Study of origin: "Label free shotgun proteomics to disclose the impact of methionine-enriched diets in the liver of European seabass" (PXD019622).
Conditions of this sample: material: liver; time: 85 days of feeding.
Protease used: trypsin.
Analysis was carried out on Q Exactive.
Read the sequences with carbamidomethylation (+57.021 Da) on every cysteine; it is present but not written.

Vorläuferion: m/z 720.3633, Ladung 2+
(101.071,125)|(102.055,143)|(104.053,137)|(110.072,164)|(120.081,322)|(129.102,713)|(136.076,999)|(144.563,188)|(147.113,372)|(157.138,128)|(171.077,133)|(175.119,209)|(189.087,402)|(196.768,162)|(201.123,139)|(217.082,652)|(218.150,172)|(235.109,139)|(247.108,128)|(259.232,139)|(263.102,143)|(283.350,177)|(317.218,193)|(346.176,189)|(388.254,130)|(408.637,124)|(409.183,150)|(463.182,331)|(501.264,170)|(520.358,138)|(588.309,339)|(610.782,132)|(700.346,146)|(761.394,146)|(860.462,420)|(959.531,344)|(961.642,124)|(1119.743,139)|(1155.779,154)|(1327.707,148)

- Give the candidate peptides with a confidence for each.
  SEYTVVNQMAVAK
Confidence in the match: confident

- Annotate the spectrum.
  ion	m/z
Q immonium	101.071
E immonium	102.055
M immonium	104.053
y1-H2O	129.102
Y immonium	136.076
y1	147.113
a2	189.087
y2-NH3	201.123
b2	217.082
y2	218.150
y3	317.218
y4	388.254
b4-H2O	463.182
y7	761.394
y8	860.462
y9	959.531

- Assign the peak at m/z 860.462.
  At m/z 860.462: y8, corresponding to the last 8 residues (VNQMAVAK), charge 1+.

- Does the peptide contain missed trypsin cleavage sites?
  None present.

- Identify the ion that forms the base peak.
  Identity of m/z 136.076: Y immonium - the immonium ion of tyrosine.

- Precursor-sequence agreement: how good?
  The error is -0.4 ppm, given a calculated m/z of 720.3636.